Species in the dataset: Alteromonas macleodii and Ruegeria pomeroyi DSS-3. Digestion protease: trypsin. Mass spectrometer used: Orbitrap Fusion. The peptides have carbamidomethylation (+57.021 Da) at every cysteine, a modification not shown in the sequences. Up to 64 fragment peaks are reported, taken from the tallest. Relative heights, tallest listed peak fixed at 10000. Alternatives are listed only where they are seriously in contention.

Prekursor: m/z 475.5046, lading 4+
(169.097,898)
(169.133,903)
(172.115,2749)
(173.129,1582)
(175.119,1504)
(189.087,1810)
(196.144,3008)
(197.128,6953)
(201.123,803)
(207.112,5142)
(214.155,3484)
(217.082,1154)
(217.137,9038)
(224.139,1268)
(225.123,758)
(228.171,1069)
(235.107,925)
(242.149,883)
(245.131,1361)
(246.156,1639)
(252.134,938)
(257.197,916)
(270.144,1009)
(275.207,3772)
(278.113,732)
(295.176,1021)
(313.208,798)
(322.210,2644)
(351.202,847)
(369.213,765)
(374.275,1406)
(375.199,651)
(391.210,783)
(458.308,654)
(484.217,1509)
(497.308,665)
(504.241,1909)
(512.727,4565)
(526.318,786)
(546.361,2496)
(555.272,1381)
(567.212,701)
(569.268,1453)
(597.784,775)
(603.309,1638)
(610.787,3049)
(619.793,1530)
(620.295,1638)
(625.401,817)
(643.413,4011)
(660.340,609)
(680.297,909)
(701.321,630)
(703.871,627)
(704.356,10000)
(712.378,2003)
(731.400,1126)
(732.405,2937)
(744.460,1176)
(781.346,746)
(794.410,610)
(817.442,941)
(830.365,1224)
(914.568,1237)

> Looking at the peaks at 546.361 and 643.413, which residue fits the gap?
The gap is 97.052, which matches proline (P), residue mass 97.053.

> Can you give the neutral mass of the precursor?
First m/z − 1.00728, then × 4: 1897.989 Da.

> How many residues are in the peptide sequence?
17 amino acid residues.

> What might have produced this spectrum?
1) QIAYNEEHGITPATVKK (0.99)

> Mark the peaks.
214.155 (a2) | 224.139 (b2-18) | 225.123 (b2-17) | 242.149 (b2) | 252.134 (internal TPA-18) | 257.197 (y2-18) | 270.144 (internal TPA) | 275.207 (y2) | 295.176 (b3-18) | 313.208 (y6-18(2+)) | 322.210 (y6(2+)) | 369.213 (internal GITP) | 374.275 (y3) | 484.217 (b8-18(2+)) | 497.308 (internal PATVK) | 512.727 (b9-18(2+)) | 526.318 (y10(2+)) | 546.361 (y5) | 569.268 (b10-18(2+)) | 619.793 (b11-18(2+)) | 620.295 (b11-18(2+)+i) | 625.401 (y6-18) | 643.413 (y6) | 701.321 (b6-18) | 703.871 (y13-17(2+)) | 712.378 (y13(2+)) | 744.460 (y7) | 830.365 (b7-18) | 914.568 (y9)
Probable second peptide in the scan: MITVEEAR (2+), giving 175.119 (y1) | 245.131 (b2) | 246.156 (y2) | 375.199 (y3) | 504.241 (y4) | 603.309 (y5) | 704.356 (y6) | 817.442 (y7)